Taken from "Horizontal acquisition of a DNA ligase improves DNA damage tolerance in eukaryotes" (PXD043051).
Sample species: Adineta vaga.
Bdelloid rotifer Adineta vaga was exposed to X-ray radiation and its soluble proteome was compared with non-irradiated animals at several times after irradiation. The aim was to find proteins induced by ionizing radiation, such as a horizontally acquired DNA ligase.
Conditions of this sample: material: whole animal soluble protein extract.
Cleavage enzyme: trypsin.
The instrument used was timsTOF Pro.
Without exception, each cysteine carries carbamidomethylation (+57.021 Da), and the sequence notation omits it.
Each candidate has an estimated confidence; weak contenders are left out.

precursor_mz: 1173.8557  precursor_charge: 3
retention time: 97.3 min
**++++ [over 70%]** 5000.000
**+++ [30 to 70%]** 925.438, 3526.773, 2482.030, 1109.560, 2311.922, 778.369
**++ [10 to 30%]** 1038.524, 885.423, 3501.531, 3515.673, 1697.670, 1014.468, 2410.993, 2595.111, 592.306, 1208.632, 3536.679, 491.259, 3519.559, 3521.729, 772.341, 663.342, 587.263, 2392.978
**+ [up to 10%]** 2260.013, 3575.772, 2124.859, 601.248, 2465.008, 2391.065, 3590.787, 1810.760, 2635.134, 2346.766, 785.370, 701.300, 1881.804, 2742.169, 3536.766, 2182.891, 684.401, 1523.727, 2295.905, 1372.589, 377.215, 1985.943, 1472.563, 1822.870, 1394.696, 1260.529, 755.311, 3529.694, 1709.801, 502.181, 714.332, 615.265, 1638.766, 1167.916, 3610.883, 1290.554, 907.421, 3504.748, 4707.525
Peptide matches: {"NLCAQNALEDMCNYLADEGEVAIFDATNTTR": "99%"}
Modifications: only the fixed ones
Theoretical neutral mass: 3518.5388 Da
Precursor error: +1.8 ppm
Intensity explained: 63%
Labelled peaks:
ion	m/z
y3	377.215
y4	491.259
b5	587.263
y5	592.306
y6	663.342
b6	701.300
b7-NH3	755.311
b7	772.341
y7	778.369
b8	885.423
y8-H2O	907.421
y8	925.438
b9	1014.468
y9	1038.524
y10	1109.560
y11	1208.632
b11	1260.529
y13	1394.696
y14	1523.727
y15	1638.766
b14	1697.670
y16	1709.801
b15	1810.760
y17	1822.870
b16	1881.804
y18	1985.943
b19	2182.891
y20	2260.013
b20	2311.922
y21	2391.065
b21-H2O	2392.978
b21	2410.993
b22-NH3	2465.008
b22	2482.030
b23	2595.111
y23	2635.134
b24	2742.169
p	3519.559